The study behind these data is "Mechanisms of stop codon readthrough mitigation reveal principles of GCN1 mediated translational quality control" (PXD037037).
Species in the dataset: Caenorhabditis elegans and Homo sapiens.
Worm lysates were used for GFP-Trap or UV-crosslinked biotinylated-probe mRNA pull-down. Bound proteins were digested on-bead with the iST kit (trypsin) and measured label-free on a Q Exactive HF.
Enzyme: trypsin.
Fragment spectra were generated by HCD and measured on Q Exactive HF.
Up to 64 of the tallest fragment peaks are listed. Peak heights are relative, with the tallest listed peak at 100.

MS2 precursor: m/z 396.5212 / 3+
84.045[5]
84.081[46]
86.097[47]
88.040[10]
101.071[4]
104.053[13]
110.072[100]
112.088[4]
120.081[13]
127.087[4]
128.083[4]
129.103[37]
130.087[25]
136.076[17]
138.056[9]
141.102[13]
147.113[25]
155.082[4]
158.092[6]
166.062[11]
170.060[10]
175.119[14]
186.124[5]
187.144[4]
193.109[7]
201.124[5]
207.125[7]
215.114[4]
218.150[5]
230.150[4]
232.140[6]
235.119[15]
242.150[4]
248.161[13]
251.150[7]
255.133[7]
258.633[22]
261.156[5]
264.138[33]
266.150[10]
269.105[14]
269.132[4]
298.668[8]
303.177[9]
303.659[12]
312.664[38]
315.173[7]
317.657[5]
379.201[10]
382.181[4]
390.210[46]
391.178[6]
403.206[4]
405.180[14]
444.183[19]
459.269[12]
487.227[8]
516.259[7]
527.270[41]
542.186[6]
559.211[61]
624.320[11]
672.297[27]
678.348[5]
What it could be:
1. RDGDDLHMTK, high
PTMs: none; Precursor error: +1.4 ppm; Share of listed intensity explained: 54%; Bonds covered: 6 of 9; Measured neutral mass: 1186.542 Da; Order not shown by the fragments: R1-D4
Annotated peaks:
84.045[5] <?>
84.081[46] <imm. K-NH3>
86.097[47] <imm. L/I>
88.040[10] <imm. D>
101.071[4] <?>
104.053[13] <imm. M>
110.072[100] <imm. H>
112.088[4] <imm. R-NH3>
120.081[13] <?>
127.087[4] <?>
128.083[4] <?>
129.103[37] <y1-H2O>
130.087[25] <y1-NH3>
136.076[17] <?>
138.056[9] <?>
141.102[13] <?>
147.113[25] <y1>
155.082[4] <?>
158.092[6] <?>
166.062[11] <?>
170.060[10] <?>
175.119[14] <?>
186.124[5] <?>
187.144[4] <?>
193.109[7] <?>
201.124[5] <?>
207.125[7] <?>
215.114[4] <?>
218.150[5] <?>
230.150[4] <y2-H2O>
232.140[6] <?>
235.119[15] <?>
242.150[4] <?>
248.161[13] <y2>
251.150[7] <int LH>
255.133[7] <?>
258.633[22] <y4^2>
261.156[5] <?>
264.138[33] <?>
266.150[10] <?>
269.105[14] <int HM>
269.132[4] <?>
298.668[8] <?>
303.177[9] <?>
303.659[12] <?>
312.664[38] <?>
315.173[7] <y5^2>
317.657[5] <?>
379.201[10] <y3>
382.181[4] <?>
390.210[46] <?>
391.178[6] <?>
403.206[4] <?>
405.180[14] <b7^2>
444.183[19] <b4>
459.269[12] <?>
487.227[8] <?>
516.259[7] <y4>
527.270[41] <?>
542.186[6] <b5-NH3>
559.211[61] <b5>
624.320[11] <?>
672.297[27] <b6>
678.348[5] <?>